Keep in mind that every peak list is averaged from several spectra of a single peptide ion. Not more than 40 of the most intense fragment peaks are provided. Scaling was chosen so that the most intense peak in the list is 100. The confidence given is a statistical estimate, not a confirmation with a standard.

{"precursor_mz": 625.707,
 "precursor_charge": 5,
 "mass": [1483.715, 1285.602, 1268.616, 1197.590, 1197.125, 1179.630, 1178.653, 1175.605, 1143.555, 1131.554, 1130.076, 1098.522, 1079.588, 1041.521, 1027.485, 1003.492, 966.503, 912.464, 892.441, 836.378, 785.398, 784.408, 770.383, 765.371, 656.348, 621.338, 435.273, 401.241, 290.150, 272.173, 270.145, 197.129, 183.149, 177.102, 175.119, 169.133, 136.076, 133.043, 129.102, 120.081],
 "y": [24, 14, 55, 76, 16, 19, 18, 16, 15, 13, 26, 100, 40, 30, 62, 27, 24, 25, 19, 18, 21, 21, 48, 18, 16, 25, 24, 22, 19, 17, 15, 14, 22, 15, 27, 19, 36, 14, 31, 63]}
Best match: EYHLLNPVIVDC[Carbamidomethyl]TSSQAVADQYADFLR
How sure: 98%
Calculated mass: 3123.4972 Da | Explained intensity: 65%
Ions assigned:
175.119 y1+ +R
435.273 y3+ +FL
621.338 y5+ +AD
784.408 y6+ +Y
912.464 y7+ +Q
1027.485 y8+ +D
1098.522 y9+ +A
1197.590 y10+ +V
1268.616 y11+ +A
1483.715 y13+ +SQ
656.348 b5+
770.383 b6+ +N
966.503 b8+ +PV
1079.588 b9+ +I
1178.653 b10+ +V
169.133 internal PV-CO
197.129 internal PV
120.081 F immonium
133.043 C(cam) immonium
136.076 Y immonium

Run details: Sampled organism(s): Escherichia coli. The fragments were produced by HCD.